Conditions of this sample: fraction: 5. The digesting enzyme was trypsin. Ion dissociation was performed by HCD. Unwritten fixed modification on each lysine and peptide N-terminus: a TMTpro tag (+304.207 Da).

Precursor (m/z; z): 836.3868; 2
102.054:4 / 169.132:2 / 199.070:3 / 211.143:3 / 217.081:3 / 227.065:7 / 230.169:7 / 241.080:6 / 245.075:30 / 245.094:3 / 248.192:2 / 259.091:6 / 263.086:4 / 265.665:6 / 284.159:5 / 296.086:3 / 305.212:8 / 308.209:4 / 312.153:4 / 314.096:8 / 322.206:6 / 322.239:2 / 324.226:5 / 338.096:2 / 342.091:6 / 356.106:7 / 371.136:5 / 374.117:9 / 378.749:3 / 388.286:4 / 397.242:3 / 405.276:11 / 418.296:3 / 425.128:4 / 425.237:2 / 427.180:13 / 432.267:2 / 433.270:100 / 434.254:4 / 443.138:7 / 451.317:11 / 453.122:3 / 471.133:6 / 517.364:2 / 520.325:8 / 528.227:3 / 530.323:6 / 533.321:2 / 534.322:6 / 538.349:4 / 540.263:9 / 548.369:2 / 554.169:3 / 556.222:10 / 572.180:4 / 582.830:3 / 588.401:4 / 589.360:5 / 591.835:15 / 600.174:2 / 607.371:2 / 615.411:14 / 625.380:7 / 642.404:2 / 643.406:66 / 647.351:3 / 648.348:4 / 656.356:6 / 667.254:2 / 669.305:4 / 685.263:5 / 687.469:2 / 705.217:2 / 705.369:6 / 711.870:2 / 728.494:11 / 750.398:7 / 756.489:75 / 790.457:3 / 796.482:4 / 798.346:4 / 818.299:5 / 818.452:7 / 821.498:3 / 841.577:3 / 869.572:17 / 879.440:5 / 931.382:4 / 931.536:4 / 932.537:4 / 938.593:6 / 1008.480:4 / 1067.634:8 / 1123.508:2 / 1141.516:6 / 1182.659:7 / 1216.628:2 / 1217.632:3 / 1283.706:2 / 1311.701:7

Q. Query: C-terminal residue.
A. Residue: aspartate (D).

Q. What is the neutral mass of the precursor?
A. 1670.759 Da; that is (m/z − 1.00728) times 2.

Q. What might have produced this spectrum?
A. QPLLLS[+79.9663]EDEED (confidence 0.99)

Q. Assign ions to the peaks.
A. 263.09 [y2], 433.27 [b1], 530.32 [b2], 643.41 [b3], 756.49 [b4], 869.57 [b5], 245.08 [y2-H2O], 374.12 [y3-H2O], 705.22 [y6-H3PO4], 818.30 [y7-H3PO4], 931.38 [y8-H3PO4], 1141.52 [y10-H3PO4], 938.59 [b6-H3PO4], 1067.63 [b7-H3PO4], 1182.66 [b8-H3PO4], 1311.70 [b9-H3PO4], 405.28 [a1], 615.41 [a3], 728.49 [a4], 841.58 [a5], 211.14 [internal PL], 241.08 [internal EE-H2O], 259.09 [internal EE], 324.23 [internal PLL], 102.05 [Imm-E], 305.21 [cleaved tag]

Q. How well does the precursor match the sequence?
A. Theory gives m/z 836.3879; the error is then -1.3 ppm.

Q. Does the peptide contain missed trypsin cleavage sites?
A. No missed sites.

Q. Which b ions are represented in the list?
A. b1, b2, b3, b4 and b5.

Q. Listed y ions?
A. y2.